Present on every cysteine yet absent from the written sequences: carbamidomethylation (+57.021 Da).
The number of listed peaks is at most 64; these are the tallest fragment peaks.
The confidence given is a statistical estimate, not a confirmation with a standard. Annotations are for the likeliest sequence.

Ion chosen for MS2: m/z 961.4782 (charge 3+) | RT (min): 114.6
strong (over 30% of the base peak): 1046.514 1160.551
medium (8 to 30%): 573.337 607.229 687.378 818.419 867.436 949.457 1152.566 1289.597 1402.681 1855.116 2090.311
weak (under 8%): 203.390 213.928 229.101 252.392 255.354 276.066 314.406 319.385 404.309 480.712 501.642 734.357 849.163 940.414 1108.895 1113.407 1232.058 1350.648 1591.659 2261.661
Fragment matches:
573.337  y5
687.378  y6
818.419  y7
949.457  y8
1046.514  y9
1160.551  y10
1289.597  y11
1402.681  y12
940.414  b9
1152.566  b11
229.101  internal PM
ID: LGDPSEFGHLVQSIIENPMMNGEVIR - 90%
Modifications: none; Precursor error: +0.9 ppm; Share of listed intensity explained: 62%; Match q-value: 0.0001

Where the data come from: Digestion was done with trypsin. Spectra from Q Exactive.